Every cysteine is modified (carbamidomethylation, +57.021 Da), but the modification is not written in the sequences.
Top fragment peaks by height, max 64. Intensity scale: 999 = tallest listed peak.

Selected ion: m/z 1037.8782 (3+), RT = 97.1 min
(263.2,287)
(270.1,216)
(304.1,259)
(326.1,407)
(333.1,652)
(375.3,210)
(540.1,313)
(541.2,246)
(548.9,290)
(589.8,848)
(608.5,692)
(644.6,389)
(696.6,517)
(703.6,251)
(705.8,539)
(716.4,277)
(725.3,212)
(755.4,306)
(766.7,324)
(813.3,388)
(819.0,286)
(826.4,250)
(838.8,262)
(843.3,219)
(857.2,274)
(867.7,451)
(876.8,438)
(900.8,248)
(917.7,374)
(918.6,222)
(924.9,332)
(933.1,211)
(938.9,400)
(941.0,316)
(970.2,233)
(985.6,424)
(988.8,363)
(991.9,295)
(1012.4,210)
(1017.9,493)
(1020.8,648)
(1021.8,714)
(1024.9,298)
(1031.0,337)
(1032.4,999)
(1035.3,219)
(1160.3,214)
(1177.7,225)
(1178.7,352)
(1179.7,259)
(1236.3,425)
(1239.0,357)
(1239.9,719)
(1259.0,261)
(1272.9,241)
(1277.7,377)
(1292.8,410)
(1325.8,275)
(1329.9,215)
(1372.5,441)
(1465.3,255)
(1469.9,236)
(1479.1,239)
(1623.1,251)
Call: AIDAAGHPALLFVDGVSSIGSLPFKADEWK
Confidence: 90%
Modified residues: none
Error: +1.6 ppm
Explained intensity: 17%
Cleavages seen: 9 of 29
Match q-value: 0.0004
Observed mass: 3110.613 Da
Order taken from the database: A1-H7, P8-L10, L11-F12, V13-D14, V16-I19, G20-L22, P23-D27, W29-K30
Fragment assignments: 333.1 (y2), 696.6 (b14^2), 725.3 (b15^2), 826.4 (y23^3), 917.7 (b10), 1020.8 (y8), 1177.7 (b12), 1239.0 (y23^2), 1277.7 (y11), 1325.8 (b27^2)

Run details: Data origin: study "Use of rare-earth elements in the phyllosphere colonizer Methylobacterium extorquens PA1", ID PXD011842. Material from Methylorubrum extorquens PA1 was analysed. Recorded for this sample: strain: PA1; material: bacterial cells. Proteolysis was carried out with trypsin. Recorded with HCD fragmentation (instrument: Orbitrap Fusion). MS2 resolution: low (0.5 m/z tolerance).